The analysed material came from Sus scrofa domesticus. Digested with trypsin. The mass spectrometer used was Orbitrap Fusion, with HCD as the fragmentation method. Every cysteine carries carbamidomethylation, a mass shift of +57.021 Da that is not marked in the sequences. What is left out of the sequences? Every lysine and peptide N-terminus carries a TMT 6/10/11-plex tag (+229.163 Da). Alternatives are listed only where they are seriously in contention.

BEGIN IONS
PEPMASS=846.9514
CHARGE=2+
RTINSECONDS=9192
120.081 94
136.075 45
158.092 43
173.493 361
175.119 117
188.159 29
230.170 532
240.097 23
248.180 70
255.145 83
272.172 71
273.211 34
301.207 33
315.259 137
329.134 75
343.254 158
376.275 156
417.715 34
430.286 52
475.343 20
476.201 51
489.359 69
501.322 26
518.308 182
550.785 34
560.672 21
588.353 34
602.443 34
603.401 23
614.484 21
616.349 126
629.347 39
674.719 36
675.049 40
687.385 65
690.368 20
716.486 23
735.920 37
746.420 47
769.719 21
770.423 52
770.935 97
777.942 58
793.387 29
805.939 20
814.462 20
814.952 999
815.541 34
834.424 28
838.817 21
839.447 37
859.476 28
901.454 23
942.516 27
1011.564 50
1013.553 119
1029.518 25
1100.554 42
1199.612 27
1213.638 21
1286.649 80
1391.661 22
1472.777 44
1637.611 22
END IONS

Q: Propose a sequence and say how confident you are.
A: ISADAM(ox)MQALLGAR (very high)

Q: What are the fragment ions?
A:
m/z 158.09: y1-NH3
m/z 175.12: y1
m/z 230.17: cleaved tag
m/z 315.26: a1
m/z 343.25: b1
m/z 430.29: b2
m/z 501.32: b3
m/z 588.35: a4
m/z 616.35: b4
m/z 687.39: b5
m/z 770.42: b6-CH4SO
m/z 814.95: precursor-CH4SO++
m/z 834.42: b6
m/z 859.48: y8
m/z 942.52: y9-CH4SO
m/z 1013.55: y10-CH4SO
m/z 1029.52: b8-CH4SO
m/z 1100.55: b9-CH4SO
m/z 1199.61: y12-CH4SO
m/z 1213.64: b10-CH4SO
m/z 1286.65: y13-CH4SO

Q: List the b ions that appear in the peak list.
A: b1, b2, b3, b4, b5 and b6.

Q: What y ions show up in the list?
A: y1 and y8.